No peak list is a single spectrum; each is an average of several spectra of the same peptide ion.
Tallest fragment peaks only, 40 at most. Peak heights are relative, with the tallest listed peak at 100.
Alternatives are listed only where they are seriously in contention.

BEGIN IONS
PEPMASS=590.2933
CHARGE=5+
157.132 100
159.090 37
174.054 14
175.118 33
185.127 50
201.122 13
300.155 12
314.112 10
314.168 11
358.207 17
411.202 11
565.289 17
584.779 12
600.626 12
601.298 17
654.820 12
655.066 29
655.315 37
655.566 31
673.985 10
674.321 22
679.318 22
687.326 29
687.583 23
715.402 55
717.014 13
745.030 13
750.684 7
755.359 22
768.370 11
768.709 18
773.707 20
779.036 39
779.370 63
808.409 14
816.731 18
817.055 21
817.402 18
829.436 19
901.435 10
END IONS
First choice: ALEWLADIW(ox)W(ox)DDK(ox)KHYNPSLKDR - very weak / ALEW(ox)LADIWW(ox)DDK(ox)KHYNPSLKDR - very weak / ALEW(ox)LADIW(ox)WDDK(ox)KHYNPSLKDR - very weak
The peaks do not settle the modification site.
Marked peaks under the best match:
a2	157.132
imm W	159.090
y1	175.118
b2	185.127
int. SL	201.122
int. LAD	300.155
b3	314.168
y6²⁺	358.207
y9²⁺	565.289
y15³⁺	679.318
y6	715.402
y16³⁺	717.014
y17³⁺	755.359
y18³⁺	779.036
y18³⁺ 13C	779.370
y19³⁺	816.731
y19³⁺ 13C	817.055
y19³⁺ 13C2	817.402
y7	829.436

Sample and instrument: Fragmentation type: HCD.